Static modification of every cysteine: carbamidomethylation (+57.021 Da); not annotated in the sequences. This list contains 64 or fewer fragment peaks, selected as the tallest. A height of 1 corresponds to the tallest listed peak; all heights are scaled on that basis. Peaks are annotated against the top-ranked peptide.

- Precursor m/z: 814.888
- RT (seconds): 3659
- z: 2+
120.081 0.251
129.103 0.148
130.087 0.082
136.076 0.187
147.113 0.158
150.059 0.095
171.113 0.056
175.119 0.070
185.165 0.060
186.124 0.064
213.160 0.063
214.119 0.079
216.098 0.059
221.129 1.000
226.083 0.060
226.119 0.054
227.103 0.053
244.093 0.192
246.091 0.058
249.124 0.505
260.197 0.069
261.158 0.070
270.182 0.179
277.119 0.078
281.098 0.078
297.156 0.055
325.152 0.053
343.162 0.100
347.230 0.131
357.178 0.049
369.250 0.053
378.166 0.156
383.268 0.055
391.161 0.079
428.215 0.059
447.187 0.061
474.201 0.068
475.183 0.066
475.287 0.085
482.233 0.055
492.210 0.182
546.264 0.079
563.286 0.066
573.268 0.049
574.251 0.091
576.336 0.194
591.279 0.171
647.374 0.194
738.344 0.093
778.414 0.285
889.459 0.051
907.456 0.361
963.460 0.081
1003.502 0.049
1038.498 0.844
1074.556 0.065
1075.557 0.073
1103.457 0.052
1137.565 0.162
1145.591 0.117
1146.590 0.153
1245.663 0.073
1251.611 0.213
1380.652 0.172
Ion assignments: y1 (147.113) | y2 (260.197) | y3 (347.230) | y4 (475.287) | y5 (576.336) | y6 (647.374) | y7 (778.414) | y8 (907.456) | y9 (1038.498) | y10 (1137.565) | y11 (1251.611) | y12 (1380.652) | b2 (249.124) | b3 (378.166) | b4 (492.210) | b5 (591.279) | y1-H2O (129.103) | y1-NH3 (130.087) | b4-H2O (474.201) | b4-NH3 (475.183) | b5-H2O (573.268) | b5-NH3 (574.251) | a2 (221.129) | a5 (563.286) | int(NV-CO) (186.124) | int(NV) (214.119) | int(QS) (216.098) | int(EN-H2O) (226.083) | int(EN) (244.093) | int(FE) (277.119) | int(ENV-H2O) (325.152) | int(ENV) (343.162) | int(FEN) (391.161) | imm. F (120.081)
Proposed peptide: TFENVMEMATQSIK - very strong
Intensity explained: 74%; Observed mass: 1627.761 Da; Order not shown by the fragments: T1-F2

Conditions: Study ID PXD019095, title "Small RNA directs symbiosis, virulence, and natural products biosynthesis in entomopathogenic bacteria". Biological source: Photorhabdus laumondii. Protein digestion was performed with trypsin. Instrument | Q Exactive.